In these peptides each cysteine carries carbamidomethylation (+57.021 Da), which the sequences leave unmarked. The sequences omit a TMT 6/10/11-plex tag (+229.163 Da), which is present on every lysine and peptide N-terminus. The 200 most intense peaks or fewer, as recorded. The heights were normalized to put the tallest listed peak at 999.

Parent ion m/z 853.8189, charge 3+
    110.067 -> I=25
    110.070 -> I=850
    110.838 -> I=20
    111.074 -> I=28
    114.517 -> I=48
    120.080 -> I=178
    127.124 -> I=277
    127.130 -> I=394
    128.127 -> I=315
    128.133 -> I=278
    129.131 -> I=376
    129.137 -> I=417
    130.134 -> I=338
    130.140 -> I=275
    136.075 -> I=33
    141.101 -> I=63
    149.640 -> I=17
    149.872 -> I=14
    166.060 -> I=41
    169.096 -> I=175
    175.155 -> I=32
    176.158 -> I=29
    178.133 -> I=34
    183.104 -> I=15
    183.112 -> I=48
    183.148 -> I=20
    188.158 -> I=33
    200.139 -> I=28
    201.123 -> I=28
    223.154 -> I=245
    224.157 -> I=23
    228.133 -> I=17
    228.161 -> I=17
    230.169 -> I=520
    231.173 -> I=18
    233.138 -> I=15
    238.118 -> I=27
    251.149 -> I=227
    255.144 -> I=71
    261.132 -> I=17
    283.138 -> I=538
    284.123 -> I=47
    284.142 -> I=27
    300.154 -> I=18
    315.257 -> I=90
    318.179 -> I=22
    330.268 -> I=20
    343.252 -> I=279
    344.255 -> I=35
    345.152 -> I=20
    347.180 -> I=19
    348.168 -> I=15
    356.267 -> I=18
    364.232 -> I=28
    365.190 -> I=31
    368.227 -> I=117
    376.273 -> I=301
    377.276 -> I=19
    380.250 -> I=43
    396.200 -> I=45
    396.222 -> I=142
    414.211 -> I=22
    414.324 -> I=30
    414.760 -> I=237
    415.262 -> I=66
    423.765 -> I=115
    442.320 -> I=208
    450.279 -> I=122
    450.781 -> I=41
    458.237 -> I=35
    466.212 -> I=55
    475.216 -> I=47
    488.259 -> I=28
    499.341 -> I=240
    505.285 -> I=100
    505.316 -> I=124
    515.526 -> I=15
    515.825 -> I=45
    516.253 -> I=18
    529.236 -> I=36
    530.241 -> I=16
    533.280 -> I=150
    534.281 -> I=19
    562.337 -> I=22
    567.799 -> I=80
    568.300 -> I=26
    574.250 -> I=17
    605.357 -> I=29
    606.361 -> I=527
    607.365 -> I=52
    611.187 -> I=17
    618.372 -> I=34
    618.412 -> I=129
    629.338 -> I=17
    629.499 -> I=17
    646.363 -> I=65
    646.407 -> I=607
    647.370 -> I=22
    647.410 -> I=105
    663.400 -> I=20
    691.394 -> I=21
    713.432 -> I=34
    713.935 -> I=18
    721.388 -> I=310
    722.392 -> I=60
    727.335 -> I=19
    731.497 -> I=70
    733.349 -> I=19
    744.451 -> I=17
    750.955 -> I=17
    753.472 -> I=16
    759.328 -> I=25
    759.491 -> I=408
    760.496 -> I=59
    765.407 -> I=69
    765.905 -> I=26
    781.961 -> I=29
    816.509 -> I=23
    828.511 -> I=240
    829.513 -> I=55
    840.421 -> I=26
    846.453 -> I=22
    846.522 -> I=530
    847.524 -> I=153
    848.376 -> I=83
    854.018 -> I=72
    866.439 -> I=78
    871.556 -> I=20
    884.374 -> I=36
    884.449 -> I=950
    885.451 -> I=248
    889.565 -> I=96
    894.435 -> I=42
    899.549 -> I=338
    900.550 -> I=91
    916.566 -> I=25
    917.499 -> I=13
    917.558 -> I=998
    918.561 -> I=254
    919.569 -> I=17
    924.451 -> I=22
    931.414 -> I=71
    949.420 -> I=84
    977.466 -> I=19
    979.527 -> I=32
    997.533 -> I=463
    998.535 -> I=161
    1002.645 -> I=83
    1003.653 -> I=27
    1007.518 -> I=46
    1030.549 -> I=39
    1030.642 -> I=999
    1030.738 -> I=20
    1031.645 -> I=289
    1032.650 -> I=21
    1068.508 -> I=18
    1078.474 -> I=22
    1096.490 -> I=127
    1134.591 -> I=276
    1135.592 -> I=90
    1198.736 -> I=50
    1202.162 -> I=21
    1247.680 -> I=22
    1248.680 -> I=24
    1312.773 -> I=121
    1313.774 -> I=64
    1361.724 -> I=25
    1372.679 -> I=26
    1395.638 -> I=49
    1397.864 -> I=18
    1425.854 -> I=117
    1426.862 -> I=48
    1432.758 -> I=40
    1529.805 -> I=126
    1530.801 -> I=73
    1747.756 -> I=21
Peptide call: LVGFISAIPANIHIYDTEK
Conf.: firm
PTMs: only the fixed ones
Calculated mass: 2558.4514 Da
Matched intensity: 85%
Bonds covered: 18 of 18
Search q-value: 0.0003
Neutral mass: 2558.435 Da
Identified fragments: H immonium at 110.070 | H immonium+i at 111.074 | F immonium at 120.080 | reporter ion at 127.124 | reporter ion at 127.130 | reporter ion at 128.127 | reporter ion at 128.133 | reporter ion at 129.131 | reporter ion at 129.137 | reporter ion at 130.134 | reporter ion at 130.140 | Y immonium at 136.075 | PA-CO internal at 141.101 | PA internal at 169.096 | IS-H2O internal at 183.112 | NI-CO internal at 200.139 | IS internal at 201.123 | IH-CO internal at 223.154 | IH-CO internal+i at 224.157 | NI internal at 228.133 | cleaved tag at 230.169 | cleaved tag+i at 231.173 | IH internal at 251.149 | PAN internal at 283.138 | PAN internal+i at 284.142 | a1 at 315.257 | GFI internal at 318.179 | b1 at 343.252 | b1+i at 344.255 | IHI internal at 364.232 | NIH internal at 365.190 | y1 at 376.273 | y1+i at 377.276 | IPAN internal at 396.222 | HIY internal at 414.211 | a2 at 414.324 | b2 at 442.320 | b3 at 499.341 | y2 at 505.316 | HIYD internal at 529.236 | HIYD internal+i at 530.241 | PANIH internal at 533.280 | PANIH internal+i at 534.281 | y7^2 at 567.799 | y7^2+i at 568.300 | y3 at 606.361 | y3+i at 607.365 | a4 at 618.412 | PANIHI internal at 646.363 | b4 at 646.407 | PANIHI internal+i at 647.370 | b4+i at 647.410 | y4 at 721.388 | y4+i at 722.392 | a5 at 731.497 | b5 at 759.491 | b5+i at 760.496 | y11^2 at 765.407 | y11^2+i at 765.905 | b13^2 at 781.961 | b6-H2O at 828.511 | b6-H2O+i at 829.513 | b6 at 846.522 | b6+i at 847.524 | y5-H2O at 866.439 | y5 at 884.449 | y5+i at 885.451 | a7 at 889.565 | b7-H2O at 899.549 | b7-H2O+i at 900.550 | b7 at 917.558 | b7+i at 918.561 | b7+2i at 919.569 | y6-H2O at 979.527 | y6 at 997.533 | y6+i at 998.535 | a8 at 1002.645 | a8+i at 1003.653 | b8 at 1030.642 | b8+i at 1031.645 | b8+2i at 1032.650 | y7 at 1134.591 | y7+i at 1135.592 | b10 at 1198.736 | y8 at 1247.680 | y8+i at 1248.680 | b11 at 1312.773 | b11+i at 1313.774 | y9 at 1361.724 | a12 at 1397.864 | b12 at 1425.854 | b12+i at 1426.862 | y10 at 1432.758 | y11 at 1529.805 | y11+i at 1530.801

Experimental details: Proteolysis was carried out with trypsin. Fragmented using HCD.